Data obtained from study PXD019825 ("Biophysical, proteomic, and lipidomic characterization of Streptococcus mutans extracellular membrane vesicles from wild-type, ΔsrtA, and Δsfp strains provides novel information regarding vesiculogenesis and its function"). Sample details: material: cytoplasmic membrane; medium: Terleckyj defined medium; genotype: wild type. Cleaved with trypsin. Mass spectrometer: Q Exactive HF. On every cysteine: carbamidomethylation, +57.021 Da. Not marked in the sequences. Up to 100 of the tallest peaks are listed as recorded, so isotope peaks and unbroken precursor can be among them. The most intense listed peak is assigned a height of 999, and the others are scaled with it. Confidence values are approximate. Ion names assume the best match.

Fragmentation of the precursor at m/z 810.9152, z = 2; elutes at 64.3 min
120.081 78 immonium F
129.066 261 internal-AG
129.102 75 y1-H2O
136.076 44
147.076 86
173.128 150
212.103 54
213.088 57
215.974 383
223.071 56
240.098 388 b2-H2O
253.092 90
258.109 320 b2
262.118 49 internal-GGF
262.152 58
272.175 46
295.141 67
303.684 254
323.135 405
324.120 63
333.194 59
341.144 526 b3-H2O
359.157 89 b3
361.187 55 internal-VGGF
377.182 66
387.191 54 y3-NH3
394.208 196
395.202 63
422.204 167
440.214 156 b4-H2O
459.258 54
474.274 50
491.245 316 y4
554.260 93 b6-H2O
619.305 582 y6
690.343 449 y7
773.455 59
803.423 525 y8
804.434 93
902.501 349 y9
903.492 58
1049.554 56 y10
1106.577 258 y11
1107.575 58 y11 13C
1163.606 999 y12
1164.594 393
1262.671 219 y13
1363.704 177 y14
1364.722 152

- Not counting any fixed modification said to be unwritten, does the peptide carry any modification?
  None to report.

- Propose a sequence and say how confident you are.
  1. EQTVGGFVLAGASQEK (0.99)

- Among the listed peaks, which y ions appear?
  y4, y6, y7, y8, y9, y10, y11, y12, y13 and y14.

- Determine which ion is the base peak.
  The peak at m/z 1163.606 comes from y12, that is, the last 12 residues (GGFVLAGASQEK), charge 1+.